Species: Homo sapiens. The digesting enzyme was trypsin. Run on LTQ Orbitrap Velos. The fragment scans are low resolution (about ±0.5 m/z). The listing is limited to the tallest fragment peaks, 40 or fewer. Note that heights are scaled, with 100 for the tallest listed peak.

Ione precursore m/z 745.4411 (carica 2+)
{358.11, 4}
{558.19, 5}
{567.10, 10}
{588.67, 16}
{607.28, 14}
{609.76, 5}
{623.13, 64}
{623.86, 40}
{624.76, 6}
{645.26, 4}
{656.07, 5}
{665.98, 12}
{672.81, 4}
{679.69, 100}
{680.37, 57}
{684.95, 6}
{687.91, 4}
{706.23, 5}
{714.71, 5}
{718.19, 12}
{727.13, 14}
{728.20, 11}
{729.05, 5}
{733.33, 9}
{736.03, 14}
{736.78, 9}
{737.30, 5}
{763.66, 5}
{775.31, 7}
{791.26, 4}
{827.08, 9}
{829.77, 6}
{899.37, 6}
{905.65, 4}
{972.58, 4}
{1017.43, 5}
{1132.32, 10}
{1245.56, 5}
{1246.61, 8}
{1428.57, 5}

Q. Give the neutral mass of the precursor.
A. 1488.868 Da, the result of (m/z minus 1.00728) times 2.

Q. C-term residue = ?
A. L/I = leucine or isoleucine.

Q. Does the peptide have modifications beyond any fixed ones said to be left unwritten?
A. No modification to report.

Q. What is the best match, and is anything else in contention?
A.
- LSLHRPALEDLLL (confidence 0.99)

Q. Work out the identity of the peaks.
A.
ion	m/z
y3	358.11
y10(2+)	588.67
y11(2+)	645.26
b5	607.28
b7	775.31
b9	1017.43
b10	1132.32
b10(2+)	567.10
b11	1245.56
b11(2+)	623.13
b12(2+) or y12-H2O(2+)	679.69
prec-H2O(2+)	736.03

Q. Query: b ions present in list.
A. b5, b7, b9, b10 and b11.

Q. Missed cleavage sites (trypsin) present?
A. No, none.

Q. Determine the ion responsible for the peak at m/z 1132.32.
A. The annotation at m/z 1132.32 is b10, which stands for the first 10 residues (LSLHRPALED), charge 1+.